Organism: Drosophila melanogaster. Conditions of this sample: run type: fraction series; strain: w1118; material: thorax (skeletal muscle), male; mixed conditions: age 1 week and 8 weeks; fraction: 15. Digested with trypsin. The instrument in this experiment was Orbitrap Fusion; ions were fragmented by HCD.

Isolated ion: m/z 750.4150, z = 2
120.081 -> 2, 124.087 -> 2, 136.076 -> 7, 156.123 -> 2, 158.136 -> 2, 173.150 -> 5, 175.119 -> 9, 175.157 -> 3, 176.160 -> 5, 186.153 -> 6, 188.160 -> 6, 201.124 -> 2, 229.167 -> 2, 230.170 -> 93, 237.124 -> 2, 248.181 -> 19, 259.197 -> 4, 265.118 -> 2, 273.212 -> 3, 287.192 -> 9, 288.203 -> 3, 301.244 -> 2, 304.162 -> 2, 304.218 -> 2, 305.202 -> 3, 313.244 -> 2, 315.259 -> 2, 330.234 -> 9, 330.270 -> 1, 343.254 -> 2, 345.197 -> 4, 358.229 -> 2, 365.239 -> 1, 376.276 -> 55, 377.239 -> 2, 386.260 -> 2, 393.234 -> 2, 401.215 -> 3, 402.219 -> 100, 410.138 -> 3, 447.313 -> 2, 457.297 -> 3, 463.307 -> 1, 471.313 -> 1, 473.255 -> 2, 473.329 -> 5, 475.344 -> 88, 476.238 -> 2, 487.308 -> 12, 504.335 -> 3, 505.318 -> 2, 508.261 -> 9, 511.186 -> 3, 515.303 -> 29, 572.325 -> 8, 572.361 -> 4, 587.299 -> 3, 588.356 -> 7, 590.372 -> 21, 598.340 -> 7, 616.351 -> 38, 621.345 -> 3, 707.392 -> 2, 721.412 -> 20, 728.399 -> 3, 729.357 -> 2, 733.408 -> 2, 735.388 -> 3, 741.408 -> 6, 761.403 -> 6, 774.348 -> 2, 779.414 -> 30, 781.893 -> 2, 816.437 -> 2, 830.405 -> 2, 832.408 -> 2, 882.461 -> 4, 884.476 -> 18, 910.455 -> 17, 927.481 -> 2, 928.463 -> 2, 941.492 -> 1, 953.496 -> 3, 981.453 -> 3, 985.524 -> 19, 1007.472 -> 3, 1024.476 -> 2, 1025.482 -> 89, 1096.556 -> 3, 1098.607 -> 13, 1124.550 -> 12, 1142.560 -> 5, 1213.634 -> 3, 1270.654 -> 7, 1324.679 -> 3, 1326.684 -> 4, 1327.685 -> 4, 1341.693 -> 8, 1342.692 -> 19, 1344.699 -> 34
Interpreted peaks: y1 +K(tmt) (376.276) | y2 +V (475.344) | y3 +D (590.372) | y4 +M (721.412) | y5 +Y (884.476) | y6 +T (985.524) | y7 +I (1098.607) | y8 +D (1213.634) | b1 +(tmt)-G (287.192) | b2 +D (402.219) | b3 +I (515.303) | b4 +T (616.351) | b5 +Y (779.414) | b6 +M (910.455) | b7 +D (1025.482) | b8 +V (1124.550) | y3-H2O (572.361) | b4-H2O (598.340) | b5-H2O (761.403) | b7-H2O (1007.472) | a1 (259.197) | a3 (487.308) | a4 (588.356) | a6 (882.461) | a8 (1096.556) | parent-H2O^2+ (741.408) | internal TY-CO (237.124) | internal TY (265.118) | internal YMD (410.138) | internal TYMD (511.186) | imm(Y) (136.076) | cleaved tag (230.170)
Peptide call: (tmt)-GDITYMDVK(tmt) [99%]
Modifications: a TMT 6/10/11-plex tag on the N-terminus and a TMT 6/10/11-plex tag on K9 | Elemental formula: C61[13C]8H112N12[15N]2O20S | Monoisotopic mass: 1498.8107 Da | Precursor mass error: +3.2 ppm | Cleavages seen: 8 of 8 | Residues the ladder does not order: none